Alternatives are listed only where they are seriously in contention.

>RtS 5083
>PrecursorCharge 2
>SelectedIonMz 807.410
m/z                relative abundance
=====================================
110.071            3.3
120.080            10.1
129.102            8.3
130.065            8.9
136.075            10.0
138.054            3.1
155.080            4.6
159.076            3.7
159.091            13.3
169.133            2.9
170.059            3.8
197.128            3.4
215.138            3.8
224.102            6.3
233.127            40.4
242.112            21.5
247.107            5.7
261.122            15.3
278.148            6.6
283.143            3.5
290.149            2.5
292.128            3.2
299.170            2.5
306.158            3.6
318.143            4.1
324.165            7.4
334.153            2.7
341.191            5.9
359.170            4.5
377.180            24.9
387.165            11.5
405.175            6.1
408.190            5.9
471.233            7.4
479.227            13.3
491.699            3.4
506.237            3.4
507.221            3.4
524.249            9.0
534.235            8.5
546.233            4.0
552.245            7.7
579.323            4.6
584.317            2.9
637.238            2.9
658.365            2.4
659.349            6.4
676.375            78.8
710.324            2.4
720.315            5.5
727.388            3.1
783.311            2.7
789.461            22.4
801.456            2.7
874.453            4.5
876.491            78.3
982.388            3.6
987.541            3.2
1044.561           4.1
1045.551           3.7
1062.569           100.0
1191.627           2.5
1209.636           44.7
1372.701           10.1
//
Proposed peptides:
  SGPYFWSLPSRFLG: 99%
Calculated monoisotopic mass: 1612.8038 Da; Cleavages seen: 7 of 13; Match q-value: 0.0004; Protein match: Basement membrane-specific heparan sulfate proteoglycan core protein (HSPG2, P98160); Position in protein: 986-999; Organism: Homo sapiens; Neutral mass: 1612.805 Da; Stretches of unproven order: S1-P3, S10-G14
Peaks accounted for:
579.323 → y5
676.375 → y6
789.461 → y7
876.491 → y8
1062.569 → y9
1209.636 → y10
1372.701 → y11
242.112 → b3
405.175 → b4
552.245 → b5
658.365 → y6-H2O
659.349 → y6-NH3
1044.561 → y9-H2O
1045.551 → y9-NH3
1191.627 → y10-H2O
224.102 → b3-H2O
387.165 → b4-H2O
534.235 → b5-H2O
720.315 → b6-H2O
377.180 → a4
524.249 → a5
155.080 → int(GP)
233.127 → int(PY-CO)
261.122 → int(PY)
306.158 → int(FW-CO)
318.143 → int(GPY)
334.153 → int(FW)
341.191 → int(PSR)
408.190 → int(PYF)
120.080 → imm F
136.075 → imm Y
159.091 → imm W

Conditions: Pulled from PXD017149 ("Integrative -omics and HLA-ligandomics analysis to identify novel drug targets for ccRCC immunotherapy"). Biological source: Homo sapiens. Sample conditions: material: tumor tissue; clinical group: clear cell renal cell carcinoma; extract: HLA class II peptides (Tü39 and L243 immunoprecipitation). Keep in mind that nobody digested this sample with a protease before measuring it. Recorded with HCD fragmentation (instrument: LTQ Orbitrap).